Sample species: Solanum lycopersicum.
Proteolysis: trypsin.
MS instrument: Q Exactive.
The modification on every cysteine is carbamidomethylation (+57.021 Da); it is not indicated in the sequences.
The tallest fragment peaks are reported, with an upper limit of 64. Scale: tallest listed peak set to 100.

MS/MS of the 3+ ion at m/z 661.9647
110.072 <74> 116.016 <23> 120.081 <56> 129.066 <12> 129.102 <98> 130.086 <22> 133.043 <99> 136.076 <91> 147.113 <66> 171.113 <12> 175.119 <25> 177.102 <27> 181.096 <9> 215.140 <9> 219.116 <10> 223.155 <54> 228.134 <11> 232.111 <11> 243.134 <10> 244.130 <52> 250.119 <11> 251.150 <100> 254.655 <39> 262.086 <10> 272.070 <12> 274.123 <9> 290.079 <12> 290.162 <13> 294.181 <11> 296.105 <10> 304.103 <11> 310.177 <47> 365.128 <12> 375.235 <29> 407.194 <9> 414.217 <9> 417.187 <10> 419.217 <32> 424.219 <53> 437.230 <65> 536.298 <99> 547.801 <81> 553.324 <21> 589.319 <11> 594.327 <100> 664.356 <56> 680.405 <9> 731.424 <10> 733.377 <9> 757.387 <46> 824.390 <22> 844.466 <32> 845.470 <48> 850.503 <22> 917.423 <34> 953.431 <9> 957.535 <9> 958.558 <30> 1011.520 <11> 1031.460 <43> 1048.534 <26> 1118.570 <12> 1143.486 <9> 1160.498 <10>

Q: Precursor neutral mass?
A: 1982.872 Da. Working: subtract the proton mass 1.00728 from the m/z, then multiply by 3.

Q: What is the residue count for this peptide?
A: The peptide has 15 residues.

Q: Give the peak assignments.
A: 147.113 = y1 +K; 310.177 = y2 +Y; 424.219 = y3 +N; 594.327 = y5 +GL; 757.387 = y6 +Y; 917.423 = y7 +C; 1031.460 = y8 +N; 1160.498 = y9 +E; 251.150 = b2 +HL; 437.230 = b3 +W; 219.116 = b3^2+; 536.298 = b4 +V; 664.356 = b5 +Q; 824.390 = b6 +C; 953.431 = b7 +E; 129.102 = y1-H2O; 130.086 = y1-NH3; 407.194 = y3-NH3; 1143.486 = y9-NH3; 419.217 = b3-H2O; 223.155 = a2; 171.113 = internal GL; 228.134 = internal VQ; 262.086 = internal CE-CO; 272.070 = internal CE-H2O; 290.079 = internal CE; 414.217 = internal WVQ; 110.072 = Imm-H; 133.043 = Imm-C(cam); 136.076 = Imm-Y

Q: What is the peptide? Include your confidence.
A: {"HLWVQCENCYGLNYK": "almost certain, 99%"}

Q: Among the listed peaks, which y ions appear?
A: y1, y2, y3, y5, y6, y7, y8 and y9.

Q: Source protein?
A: Acetyl-coenzyme A carboxylase carboxyl transferase subunit beta, chloroplastic (accD, Q2MI91), residues 220 to 234 (other genes whose proteins hold it: 1).

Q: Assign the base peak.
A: m/z 594.327 represents y5, namely the last 5 residues (GLNYK), charge 1+.

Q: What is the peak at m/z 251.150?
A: The peak at m/z 251.150 comes from b2, that is, the first 2 residues (HL), charge 1+.